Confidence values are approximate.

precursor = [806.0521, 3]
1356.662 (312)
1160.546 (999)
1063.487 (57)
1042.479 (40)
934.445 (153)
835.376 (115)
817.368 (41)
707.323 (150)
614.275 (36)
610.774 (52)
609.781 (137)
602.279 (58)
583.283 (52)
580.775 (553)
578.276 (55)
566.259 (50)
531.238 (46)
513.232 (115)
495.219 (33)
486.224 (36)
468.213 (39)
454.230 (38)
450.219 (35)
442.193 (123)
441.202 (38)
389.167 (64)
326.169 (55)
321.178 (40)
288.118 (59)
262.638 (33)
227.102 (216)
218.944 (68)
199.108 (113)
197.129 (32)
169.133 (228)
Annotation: 321.18 y3; 450.22 y4; 578.28 y5; 707.32 y6; 835.38 y7; 934.45 y8; 1063.49 y9; 1160.55 y10; 580.78 y10²⁺; 1356.66 y12; 288.12 b3; 389.17 b4; 531.24 b6; 602.28 b7; 817.37 b9; 442.19 b5-H2O; 513.23 b6-H2O; 1042.48 b12-H2O; 169.13 internal-PV-CO; 197.13 internal-PV; 199.11 internal-PE-CO; 227.10 internal-PE; 326.17 internal-VPE; 454.23 internal-PEVQ
Best hit: SAETAAANTATAPVPEVQEQESSK
Probability correct: 99%
Alternative assignments: none found
Modifications: none
Molecular formula: C99H162N28O42
Calculated mass: 2415.1401 Da
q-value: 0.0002
Observed mass: 2415.134 Da
Order taken from the database: S1-E3, N8-T9, A10-A12, P13-V14, S22-K24

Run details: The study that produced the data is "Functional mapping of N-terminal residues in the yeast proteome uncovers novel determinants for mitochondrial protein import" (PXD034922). Material from Saccharomyces cerevisiae was analysed. Recorded for this sample: strain: BY4741; material: cells; genotype: ARD1-protein A tagged; treatment: bait Ard1p (NatA); extract: IgG affinity purification of translating ribosomes (sel-TRAP). Digestion of the proteins employed trypsin. Acquisition: HCD on Q Exactive.